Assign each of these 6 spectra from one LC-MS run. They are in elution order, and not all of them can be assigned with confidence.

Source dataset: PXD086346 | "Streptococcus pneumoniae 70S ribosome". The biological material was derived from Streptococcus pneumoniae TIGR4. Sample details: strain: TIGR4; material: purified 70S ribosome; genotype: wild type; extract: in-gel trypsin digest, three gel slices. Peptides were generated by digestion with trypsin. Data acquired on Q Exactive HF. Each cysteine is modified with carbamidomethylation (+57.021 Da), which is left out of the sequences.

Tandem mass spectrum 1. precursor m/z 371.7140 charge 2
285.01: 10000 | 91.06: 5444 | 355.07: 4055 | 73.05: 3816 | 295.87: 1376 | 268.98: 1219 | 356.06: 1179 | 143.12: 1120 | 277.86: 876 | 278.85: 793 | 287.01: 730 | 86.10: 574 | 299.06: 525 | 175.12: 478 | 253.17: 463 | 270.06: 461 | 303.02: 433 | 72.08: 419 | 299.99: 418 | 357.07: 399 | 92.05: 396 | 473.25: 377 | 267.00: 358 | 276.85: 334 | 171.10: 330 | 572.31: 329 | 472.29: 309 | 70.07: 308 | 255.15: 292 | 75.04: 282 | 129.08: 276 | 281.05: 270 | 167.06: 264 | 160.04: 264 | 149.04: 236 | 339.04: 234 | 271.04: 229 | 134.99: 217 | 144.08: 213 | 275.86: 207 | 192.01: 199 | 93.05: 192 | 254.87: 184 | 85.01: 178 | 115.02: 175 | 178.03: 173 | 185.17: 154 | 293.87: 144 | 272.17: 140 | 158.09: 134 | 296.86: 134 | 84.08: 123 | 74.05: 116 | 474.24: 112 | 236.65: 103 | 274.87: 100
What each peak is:
  70.07 imm P
  72.08 imm V
  86.10 imm L/I
  143.12 a(2)
  158.09 y(1)-17
  175.12 y(1)
  255.15 y(2)-17
  272.17 y(2)
  473.25 y(4)
  572.31 y(5)
ID: GIVSNPR (confidence 60%)

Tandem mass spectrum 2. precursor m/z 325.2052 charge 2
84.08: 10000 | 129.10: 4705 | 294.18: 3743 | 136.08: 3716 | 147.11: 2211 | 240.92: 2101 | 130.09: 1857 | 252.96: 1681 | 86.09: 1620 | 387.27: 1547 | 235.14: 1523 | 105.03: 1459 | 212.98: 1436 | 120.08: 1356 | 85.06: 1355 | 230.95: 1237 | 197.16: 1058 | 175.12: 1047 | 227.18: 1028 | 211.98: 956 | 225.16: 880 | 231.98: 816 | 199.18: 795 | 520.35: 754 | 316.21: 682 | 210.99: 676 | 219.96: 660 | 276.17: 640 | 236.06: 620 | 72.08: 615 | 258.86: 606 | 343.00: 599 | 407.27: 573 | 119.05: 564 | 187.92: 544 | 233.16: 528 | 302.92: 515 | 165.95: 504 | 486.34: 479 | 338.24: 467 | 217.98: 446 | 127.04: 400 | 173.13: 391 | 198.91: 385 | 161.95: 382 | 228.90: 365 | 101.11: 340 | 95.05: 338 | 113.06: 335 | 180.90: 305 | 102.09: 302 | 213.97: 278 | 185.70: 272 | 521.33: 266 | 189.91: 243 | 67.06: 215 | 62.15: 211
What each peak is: nothing assigned
ID: unknown

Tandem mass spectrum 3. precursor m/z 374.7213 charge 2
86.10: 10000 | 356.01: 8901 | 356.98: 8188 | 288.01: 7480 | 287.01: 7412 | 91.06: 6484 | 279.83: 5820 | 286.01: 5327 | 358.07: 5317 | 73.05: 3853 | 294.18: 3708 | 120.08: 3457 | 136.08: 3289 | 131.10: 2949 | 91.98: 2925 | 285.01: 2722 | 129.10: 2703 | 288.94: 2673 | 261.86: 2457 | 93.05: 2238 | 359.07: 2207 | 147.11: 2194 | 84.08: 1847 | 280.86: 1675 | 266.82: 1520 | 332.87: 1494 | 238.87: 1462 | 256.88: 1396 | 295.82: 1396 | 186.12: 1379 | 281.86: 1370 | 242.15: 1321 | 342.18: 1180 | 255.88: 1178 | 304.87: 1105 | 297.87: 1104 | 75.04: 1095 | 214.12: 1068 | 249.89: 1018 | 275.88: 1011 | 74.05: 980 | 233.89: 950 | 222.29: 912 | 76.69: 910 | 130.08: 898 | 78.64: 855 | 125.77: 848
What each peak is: nothing assigned
ID: none found

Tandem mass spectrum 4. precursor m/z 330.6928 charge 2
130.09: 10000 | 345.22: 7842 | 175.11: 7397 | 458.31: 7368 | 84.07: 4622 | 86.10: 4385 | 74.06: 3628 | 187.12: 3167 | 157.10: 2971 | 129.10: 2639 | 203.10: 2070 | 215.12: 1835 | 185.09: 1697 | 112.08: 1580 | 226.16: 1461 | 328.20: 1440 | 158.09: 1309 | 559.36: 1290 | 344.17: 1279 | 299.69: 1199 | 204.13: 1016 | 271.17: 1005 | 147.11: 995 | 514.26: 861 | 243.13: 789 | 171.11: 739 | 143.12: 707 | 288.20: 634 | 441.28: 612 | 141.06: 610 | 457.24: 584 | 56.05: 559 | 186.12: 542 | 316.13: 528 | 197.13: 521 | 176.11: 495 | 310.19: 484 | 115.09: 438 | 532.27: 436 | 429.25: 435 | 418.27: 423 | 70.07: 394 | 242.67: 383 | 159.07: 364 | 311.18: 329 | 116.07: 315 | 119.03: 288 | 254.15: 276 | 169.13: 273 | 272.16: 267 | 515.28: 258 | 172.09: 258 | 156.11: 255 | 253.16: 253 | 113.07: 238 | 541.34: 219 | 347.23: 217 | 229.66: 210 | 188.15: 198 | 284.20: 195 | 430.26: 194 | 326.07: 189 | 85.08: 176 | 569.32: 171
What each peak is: nothing assigned
ID: none found

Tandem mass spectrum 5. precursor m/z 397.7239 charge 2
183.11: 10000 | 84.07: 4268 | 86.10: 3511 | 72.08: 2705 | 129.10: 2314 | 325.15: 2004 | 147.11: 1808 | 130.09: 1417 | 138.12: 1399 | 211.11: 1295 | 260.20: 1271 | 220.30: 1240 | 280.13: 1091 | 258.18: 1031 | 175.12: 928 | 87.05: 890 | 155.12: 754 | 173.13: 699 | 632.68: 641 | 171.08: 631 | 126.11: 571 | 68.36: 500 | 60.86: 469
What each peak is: nothing assigned
ID: unknown

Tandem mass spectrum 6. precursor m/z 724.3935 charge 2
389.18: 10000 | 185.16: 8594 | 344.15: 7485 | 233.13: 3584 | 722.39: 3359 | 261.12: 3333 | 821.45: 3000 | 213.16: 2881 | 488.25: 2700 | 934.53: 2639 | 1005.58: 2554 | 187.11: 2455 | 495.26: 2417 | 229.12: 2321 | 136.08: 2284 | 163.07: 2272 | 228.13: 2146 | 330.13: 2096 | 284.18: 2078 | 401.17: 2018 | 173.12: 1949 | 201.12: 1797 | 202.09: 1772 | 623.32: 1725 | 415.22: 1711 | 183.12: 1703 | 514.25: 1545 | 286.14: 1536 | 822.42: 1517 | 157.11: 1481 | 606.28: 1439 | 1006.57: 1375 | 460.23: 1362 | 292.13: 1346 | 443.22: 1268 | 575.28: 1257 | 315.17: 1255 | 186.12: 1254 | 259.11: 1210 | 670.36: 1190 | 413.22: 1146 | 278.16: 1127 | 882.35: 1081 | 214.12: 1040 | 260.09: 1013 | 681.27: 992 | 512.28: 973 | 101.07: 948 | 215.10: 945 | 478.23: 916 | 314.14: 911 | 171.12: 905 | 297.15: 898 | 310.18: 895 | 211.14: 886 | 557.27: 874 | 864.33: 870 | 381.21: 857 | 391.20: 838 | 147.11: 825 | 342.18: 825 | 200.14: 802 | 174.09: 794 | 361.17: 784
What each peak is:
  147.11 y(1)
  200.14 y(2)-18
  201.12 y(2)-17
  292.13 b(3)
  391.20 b(4)
  478.23 b(5)
  606.28 b(7)
ID: SGFVSGAATEPILAK (confidence 55%)